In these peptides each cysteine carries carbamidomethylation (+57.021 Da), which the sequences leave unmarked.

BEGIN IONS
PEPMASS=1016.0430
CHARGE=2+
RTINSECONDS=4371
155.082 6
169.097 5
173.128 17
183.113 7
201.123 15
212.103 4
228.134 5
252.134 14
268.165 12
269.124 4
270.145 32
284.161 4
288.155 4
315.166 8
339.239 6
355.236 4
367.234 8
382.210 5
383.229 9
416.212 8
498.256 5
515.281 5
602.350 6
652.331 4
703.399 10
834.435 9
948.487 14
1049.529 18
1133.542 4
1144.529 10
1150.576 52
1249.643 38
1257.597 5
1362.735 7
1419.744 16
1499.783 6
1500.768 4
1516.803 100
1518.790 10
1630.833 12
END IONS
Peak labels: 155.082 = int PG, 173.128 = a2, 183.113 = b2-H2O, 201.123 = b2, 212.103 = int NP, 228.134 = int IN, 268.165 = int PGL, 269.124 = int NPG, 270.145 = b3-H2O, 288.155 = b3, 315.166 = int SIN, 367.234 = int PGLV, 382.210 = int INPG, 383.229 = b4-H2O, 416.212 = int TSIN, 498.256 = b5-NH3, 515.281 = b5, 602.350 = y5, 652.331 = b7-NH3, 703.399 = y6, 834.435 = y7, 948.487 = y8, 1049.529 = y9, 1133.542 = y10-NH3, 1150.576 = y10, 1249.643 = y11, 1362.735 = y12, 1419.744 = y13, 1499.783 = y14-NH3, 1516.803 = y14, 1630.833 = y15
Possible peptides:
1) VTSINPGLVTTNMTNDLIK, near certain, 99%
Modified residues: none
Molecular formula: C87H151N23O30S
Precursor error: -0.2 ppm
Explained intensity: 88%
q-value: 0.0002
Protein match: Farnesol dehydrogenase (724721, A0A7M7G1U9)
Protein positions: 185-203
Protein's organism: Apis mellifera
Neutral mass: 2030.071 Da
Residues the ladder does not order: V1-T2, N15-K19

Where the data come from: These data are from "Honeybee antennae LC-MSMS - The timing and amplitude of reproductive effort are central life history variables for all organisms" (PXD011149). Origin (species): Apis mellifera. Enzyme used for proteolysis: trypsin. The measurements were made on Q Exactive.